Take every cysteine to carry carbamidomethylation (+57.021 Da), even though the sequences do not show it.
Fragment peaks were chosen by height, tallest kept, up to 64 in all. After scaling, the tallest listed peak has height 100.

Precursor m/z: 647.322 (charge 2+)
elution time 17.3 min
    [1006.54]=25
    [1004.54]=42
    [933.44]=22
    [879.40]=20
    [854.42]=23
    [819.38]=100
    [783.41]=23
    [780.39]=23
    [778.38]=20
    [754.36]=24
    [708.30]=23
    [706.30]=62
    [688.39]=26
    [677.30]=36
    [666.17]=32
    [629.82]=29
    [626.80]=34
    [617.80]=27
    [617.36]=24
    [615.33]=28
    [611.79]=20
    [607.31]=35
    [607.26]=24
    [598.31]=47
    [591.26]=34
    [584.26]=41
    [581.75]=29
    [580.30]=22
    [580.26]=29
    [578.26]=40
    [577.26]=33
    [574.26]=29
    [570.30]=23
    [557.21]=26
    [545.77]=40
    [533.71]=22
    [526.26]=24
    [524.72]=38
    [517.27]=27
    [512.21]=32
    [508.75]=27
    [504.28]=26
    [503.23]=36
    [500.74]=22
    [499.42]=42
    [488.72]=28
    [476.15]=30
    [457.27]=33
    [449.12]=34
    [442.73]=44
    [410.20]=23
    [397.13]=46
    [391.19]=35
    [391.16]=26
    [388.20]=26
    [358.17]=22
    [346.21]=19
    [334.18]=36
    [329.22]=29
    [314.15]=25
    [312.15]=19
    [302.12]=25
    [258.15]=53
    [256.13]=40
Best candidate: AM(+15.99)ATNTALSAAQK, probability 90%
Molecular formula: C52H92N16O20S
Share of listed intensity explained: 14%
Bonds covered: 6 of 12
Protein match: Uncharacterized protein (BruAb2_0404, Q578V1)
Location: 37-49
Protein's organism: Brucella abortus
Stretches of unproven order: A1-A3, N5-T6, S9-A10, A11-K13
Matched peaks:
258.15  y2-17
1004.54  y10
677.30  b7
615.33  parent-64(2+)
391.16  b4
504.28  y5
688.39  y7
617.36  y6
346.21  y3

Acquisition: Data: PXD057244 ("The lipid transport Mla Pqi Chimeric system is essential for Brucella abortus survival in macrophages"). Species sampled: Brucella abortus. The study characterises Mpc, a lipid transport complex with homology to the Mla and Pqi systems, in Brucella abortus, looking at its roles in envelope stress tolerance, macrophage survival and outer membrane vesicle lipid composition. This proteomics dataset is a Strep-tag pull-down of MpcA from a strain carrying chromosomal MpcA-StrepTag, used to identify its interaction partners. Sample details: material: cell lysate; extract: Strep-tag affinity pull-down of MpcA (MagStrep XT beads). Cleavage enzyme: trypsin. Source instrument: timsTOF Pro.